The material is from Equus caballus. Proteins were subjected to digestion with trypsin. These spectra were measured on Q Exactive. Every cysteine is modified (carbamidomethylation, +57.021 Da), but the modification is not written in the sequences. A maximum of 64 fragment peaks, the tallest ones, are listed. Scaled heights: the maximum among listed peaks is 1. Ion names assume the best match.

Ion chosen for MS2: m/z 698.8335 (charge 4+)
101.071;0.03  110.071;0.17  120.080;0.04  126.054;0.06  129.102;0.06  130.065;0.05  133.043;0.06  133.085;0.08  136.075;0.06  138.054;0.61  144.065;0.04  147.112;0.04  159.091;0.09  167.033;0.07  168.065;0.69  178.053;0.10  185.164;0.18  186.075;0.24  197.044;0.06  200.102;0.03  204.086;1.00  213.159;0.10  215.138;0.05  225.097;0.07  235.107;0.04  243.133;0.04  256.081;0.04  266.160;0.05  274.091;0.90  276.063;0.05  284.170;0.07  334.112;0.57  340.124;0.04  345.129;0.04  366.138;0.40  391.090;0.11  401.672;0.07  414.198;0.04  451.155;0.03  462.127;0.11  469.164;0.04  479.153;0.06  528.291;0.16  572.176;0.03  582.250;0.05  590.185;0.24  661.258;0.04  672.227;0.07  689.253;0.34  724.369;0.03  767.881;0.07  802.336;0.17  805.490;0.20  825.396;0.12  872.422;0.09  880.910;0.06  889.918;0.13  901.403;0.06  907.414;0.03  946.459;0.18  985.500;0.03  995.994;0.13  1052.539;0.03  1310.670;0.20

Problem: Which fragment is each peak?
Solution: y(1) +K at 147.112 | y(2) +H at 284.170 | y(4) +PF at 528.291 | y(7) +SQE at 872.422 | y(8) +L at 985.500 | y(11) +PEV at 1310.670 | y(12)++ +H at 724.369 | y(13)++ +S at 767.881 | y(14)++ +D at 825.396 | y(15)++ +E at 889.918 | y(16)++ +L at 946.459 | y(17)++ +V at 995.994 | y(18)++ +L at 1052.539 | b(2) +CD at 276.063 | b(3) +D at 391.090 | b(4) +A at 462.127 | b(5) +Q at 590.185 | b(6) +V at 689.253 | b(7) +L at 802.336 | b(8) +V at 901.403 | y(1)-H2O at 129.102 | y(2)-H2O at 266.160 | y(15)-H2O++ at 880.910 | b(5)-H2O at 572.176 | b(6)-NH3 at 672.227 | a(1) at 133.043 | a(6) at 661.258 | DSH internal at 340.124 | DAQV internal at 414.198 | EDSH internal at 469.164 | immonium Q at 101.071 | immonium H at 110.071 | immonium F at 120.080

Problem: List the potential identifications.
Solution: CDDAQVLVLEDSHPEVLSQEPFHK (prob. 0.99)

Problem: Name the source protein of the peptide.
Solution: Macrophage colony-stimulating factor 1 receptor (CSF1R, A0A9L0S2G1), residues 439 to 462.

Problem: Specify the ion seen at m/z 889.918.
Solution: m/z 889.918 is labelled y(15)++, which refers to the last 15 residues (EDSHPEVLSQEPFHK), charge 2+.